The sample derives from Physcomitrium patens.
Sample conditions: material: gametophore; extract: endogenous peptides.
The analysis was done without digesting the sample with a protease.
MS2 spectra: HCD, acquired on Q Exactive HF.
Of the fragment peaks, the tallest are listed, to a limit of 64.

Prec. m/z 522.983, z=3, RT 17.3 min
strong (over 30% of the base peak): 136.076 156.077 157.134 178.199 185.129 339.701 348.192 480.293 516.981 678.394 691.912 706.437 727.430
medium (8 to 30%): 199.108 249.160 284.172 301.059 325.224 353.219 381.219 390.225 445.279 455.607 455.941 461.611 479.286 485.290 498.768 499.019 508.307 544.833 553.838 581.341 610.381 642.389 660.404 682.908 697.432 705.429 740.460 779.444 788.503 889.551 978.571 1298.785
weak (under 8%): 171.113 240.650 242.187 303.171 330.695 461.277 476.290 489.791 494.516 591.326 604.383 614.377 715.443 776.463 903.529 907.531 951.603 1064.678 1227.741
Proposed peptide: LAYLKAKTPTPVKH (99%)
PTMs: none | Matched intensity: 80% | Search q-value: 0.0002 | From protein: ATP synthase subunit e, mitochondrial (PHYPA_000876, A0A2K1L8W5) | Protein positions: 33-46 | Protein's organism: Physcomitrium patens
Peaks accounted for:
136.076,Imm-Y
156.077,y1
157.134,a2
171.113,TP-CO internal
185.129,b2
199.108,TP internal
240.650,y4++
242.187,LK internal
284.172,y2
325.224,PVK internal
330.695,y6-H2O++
339.701,y6++
348.192,b3
381.219,y7-H2O++
390.225,y7++
445.279,b8++
461.277,b4
461.611,y12+++
476.290,AYLK internal
480.293,y4
485.290,b9-NH3++
489.791,y9++
516.981,prec-H2O+++
544.833,y10-H2O++
553.838,y10++
581.341,y5
610.381,y11++
642.389,b12++
660.404,b6
678.394,y6
682.908,y12-H2O++
691.912,y12++
697.432,b13-H2O++
706.437,b13++
727.430,y13++
779.444,y7
788.503,b7
889.551,b8
907.531,y8
978.571,y9